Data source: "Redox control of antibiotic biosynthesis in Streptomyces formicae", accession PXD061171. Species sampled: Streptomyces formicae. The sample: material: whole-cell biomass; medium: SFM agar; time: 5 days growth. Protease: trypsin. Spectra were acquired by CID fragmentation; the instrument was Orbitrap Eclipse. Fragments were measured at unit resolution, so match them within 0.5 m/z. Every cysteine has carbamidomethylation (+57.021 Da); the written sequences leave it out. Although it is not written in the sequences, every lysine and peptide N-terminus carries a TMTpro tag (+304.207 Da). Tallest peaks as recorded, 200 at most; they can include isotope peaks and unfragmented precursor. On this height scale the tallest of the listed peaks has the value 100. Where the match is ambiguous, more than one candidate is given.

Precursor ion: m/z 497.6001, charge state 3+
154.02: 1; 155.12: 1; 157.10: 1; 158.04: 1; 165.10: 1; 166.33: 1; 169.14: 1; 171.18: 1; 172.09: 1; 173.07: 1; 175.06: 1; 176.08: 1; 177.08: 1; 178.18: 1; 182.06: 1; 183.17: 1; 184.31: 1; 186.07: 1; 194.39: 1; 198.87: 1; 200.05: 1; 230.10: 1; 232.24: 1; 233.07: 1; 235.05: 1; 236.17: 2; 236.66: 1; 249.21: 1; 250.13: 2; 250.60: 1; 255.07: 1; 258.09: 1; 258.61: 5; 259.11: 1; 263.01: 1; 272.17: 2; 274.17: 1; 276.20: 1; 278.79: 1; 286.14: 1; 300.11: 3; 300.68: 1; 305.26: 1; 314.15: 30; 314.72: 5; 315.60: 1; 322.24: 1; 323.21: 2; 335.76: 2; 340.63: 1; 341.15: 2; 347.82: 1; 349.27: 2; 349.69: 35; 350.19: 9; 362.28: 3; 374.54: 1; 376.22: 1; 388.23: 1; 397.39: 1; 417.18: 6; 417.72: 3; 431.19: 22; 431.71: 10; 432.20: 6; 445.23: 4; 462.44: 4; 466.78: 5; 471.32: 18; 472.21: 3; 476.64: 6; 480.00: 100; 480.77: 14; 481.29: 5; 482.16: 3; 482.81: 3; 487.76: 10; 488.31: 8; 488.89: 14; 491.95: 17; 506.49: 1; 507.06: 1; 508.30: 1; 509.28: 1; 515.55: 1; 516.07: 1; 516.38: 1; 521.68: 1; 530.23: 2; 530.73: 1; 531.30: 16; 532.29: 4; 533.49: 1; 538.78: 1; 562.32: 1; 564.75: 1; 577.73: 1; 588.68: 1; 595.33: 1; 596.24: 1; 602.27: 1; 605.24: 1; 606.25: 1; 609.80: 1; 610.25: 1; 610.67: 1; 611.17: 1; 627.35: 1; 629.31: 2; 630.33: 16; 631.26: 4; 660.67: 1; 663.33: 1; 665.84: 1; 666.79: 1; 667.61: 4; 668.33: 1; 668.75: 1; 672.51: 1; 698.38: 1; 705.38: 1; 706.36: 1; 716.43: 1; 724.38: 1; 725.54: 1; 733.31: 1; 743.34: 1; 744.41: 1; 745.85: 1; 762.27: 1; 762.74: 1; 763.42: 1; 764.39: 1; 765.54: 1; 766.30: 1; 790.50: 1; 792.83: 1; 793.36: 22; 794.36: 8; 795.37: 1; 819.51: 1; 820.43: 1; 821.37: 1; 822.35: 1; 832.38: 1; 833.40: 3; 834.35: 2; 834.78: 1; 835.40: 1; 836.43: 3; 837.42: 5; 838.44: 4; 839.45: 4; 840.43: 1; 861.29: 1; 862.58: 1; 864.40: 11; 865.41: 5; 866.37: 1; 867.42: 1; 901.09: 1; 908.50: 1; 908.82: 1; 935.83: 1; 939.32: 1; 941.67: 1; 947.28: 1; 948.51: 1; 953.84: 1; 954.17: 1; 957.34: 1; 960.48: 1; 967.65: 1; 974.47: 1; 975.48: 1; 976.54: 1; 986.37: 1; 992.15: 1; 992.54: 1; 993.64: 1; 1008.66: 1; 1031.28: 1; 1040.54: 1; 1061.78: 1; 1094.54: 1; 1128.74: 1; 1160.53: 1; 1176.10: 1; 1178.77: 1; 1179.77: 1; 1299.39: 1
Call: GHQAYVVCPR (99%)
PTMs: only the fixed ones; Chemical formula: C59[13C]7H104N18[15N]2O17S; Precursor mass error: +0.0 ppm; Share of listed intensity explained: 41%; Backbone bonds with an ion: 6 of 9; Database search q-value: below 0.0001; Order not shown by the fragments: H2-Q3, C8-R10
Labelled peaks: 314.15 -> b(3)²⁺, 349.69 -> b(4)²⁺, 362.28 -> b(1), 431.19 -> b(5)²⁺, 471.32 -> a(2), 487.76 -> y(8)-H2O²⁺, 491.95 -> prec-H2O³⁺, 530.23 -> b(7)²⁺, 531.30 -> y(4), 532.29 -> y(4) M+1, 630.33 -> y(5), 631.26 -> y(5) M+1, 793.36 -> y(6), 794.36 -> y(6) M+1, 864.40 -> y(7), 865.41 -> y(7) M+1